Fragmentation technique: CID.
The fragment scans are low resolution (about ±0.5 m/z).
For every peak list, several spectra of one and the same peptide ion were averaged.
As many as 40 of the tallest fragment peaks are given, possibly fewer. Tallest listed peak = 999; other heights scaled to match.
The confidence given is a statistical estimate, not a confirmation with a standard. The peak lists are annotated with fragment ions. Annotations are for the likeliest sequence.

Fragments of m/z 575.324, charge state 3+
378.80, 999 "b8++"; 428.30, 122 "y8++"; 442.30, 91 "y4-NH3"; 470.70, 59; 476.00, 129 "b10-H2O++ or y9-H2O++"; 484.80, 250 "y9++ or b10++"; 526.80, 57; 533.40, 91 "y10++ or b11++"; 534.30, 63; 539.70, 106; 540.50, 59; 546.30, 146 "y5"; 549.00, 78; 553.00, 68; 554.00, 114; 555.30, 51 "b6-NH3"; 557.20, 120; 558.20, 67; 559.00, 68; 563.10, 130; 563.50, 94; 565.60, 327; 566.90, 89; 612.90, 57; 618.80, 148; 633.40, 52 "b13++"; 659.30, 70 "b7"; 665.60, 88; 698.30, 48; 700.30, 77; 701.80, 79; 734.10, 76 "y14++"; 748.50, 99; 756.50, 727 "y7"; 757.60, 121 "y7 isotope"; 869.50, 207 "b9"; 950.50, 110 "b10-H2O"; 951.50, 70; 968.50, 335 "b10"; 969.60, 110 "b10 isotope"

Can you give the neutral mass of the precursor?
Using (m/z − 1.00728) × 3, the mass is 1722.950 Da.

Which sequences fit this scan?
GTVAENSPIVPISAQLK, 99%

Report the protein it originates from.
Eukaryotic translation initiation factor 2 subunit gamma (tif213, Q09130), residues 193 to 209.

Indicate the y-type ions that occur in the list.
y5, y7, y8 and y14.

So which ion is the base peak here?
The m/z 378.80 peak is b8++, meaning the first 8 residues (GTVAENSP), charge 2+.

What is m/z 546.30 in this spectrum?
m/z 546.30, ion y5, the last 5 residues (SAQLK), charge 1+.